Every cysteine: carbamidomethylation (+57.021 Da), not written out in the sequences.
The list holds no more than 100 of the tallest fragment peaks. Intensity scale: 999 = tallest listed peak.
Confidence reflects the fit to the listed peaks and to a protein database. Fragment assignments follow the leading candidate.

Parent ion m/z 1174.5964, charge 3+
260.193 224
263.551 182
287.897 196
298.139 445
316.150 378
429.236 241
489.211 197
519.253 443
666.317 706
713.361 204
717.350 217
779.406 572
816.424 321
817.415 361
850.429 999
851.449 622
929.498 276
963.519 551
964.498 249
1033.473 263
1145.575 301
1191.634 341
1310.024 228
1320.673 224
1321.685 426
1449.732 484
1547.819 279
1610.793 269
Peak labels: y4 (519.253); y5 (666.317); y6 (779.406); y7 (850.429); y8 (963.519); y10 (1191.634); y11 (1320.673); b3 (316.150); b4 (429.236); b7 (817.415); b10 (1145.575); b3-H2O (298.139); int PQYSQL (717.350)
Matches:
1. VSEIPQYSQLVLNVCETLQEEVIALFDQTR: high
Calculated mass: 3520.7760 Da; Explained intensity: 57%; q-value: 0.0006

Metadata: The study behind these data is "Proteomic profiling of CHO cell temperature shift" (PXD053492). Source organism: Cricetulus griseus. Sample conditions: strain: CHO-K1 (monoclonal antibody producing); material: cells; medium: SFM-II; treatment: temperature shift to 31 °C. The enzyme used for digestion was trypsin. The measurements used Orbitrap Eclipse as the mass spectrometer and HCD for fragmentation.